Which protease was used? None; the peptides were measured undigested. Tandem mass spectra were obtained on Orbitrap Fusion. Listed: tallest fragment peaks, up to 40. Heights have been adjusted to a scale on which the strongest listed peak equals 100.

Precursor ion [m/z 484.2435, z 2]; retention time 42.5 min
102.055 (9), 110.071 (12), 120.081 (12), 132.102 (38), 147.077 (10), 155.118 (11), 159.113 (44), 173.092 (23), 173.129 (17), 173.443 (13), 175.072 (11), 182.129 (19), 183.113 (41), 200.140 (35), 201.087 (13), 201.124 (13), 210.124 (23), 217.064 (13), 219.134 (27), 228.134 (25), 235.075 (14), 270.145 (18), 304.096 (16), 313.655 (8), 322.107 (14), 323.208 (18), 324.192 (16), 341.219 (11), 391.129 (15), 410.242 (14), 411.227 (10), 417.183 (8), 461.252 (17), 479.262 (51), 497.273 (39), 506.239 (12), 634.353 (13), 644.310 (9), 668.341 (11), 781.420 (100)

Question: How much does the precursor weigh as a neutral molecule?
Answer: The neutral mass is 966.472 Da, from (m/z − 1.00728) × 2.

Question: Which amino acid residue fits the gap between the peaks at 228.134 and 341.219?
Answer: For a gap of 113.085, the match is leucine or isoleucine (L/I), with residue mass 113.084.

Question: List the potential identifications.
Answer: QVISSM[+15.9949]SSL - 0.99

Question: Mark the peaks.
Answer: 497.273 is b(5)-18 | 132.102 is y(1) | 200.140 is a(2) | 219.134 is y(2) | 228.134 is b(2) | 210.124 is b(2)-18 | 323.208 is b(3)-18 | 324.192 is b(3)-17 | 304.096 is int(SSM[+15.9949]-18) | 322.107 is int(SSM[+15.9949]) | 410.242 is b(4)-18 | 201.124 is y(2)-18 | 341.219 is b(3) | 411.227 is b(4)-17 | 644.310 is b(6)-18

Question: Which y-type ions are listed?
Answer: y1 and y2.